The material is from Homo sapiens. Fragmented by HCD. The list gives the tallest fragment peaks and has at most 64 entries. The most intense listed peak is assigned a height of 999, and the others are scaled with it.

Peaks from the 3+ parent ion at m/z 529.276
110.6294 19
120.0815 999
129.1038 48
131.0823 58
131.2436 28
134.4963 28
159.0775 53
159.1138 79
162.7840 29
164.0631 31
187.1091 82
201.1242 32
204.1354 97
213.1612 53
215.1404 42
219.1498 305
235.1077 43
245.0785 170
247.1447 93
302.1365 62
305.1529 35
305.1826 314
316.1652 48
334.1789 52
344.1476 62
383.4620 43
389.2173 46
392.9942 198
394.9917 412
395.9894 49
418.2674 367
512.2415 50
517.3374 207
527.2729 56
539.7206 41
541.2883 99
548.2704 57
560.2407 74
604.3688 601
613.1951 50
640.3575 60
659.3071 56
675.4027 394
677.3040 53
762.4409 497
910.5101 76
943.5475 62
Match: VFSVDEFSASVLTGK, firm, 99%
PTMs: none | Chemical formula: C72H112N16O24 | Share of listed intensity explained: 75% | Bond coverage: 10 of 14 | Species: Homo sapiens | Order not shown by the fragments: V1-F2, V4-D5, E6-F7, G14-K15
Explained peaks: 204.1354 (y2), 305.1826 (y3), 418.2674 (y4), 517.3374 (y5), 604.3688 (y6), 675.4027 (y7), 762.4409 (y8), 247.1447 (b2), 334.1789 (b3), 548.2704 (b5), 129.1038 (y1-H2O), 187.1091 (y2-NH3), 201.1242 (y4-NH3(2+)), 316.1652 (b3-H2O), 659.3071 (b6-H2O), 219.1498 (a2), 131.0823 (internal SA-CO), 159.0775 (internal SA), 213.1612 (internal VL), 215.1404 (internal LT), 235.1077 (internal FS), 245.0785 (internal DE), 302.1365 (internal SVD), 344.1476 (internal VDE), 120.0815 (imm. F)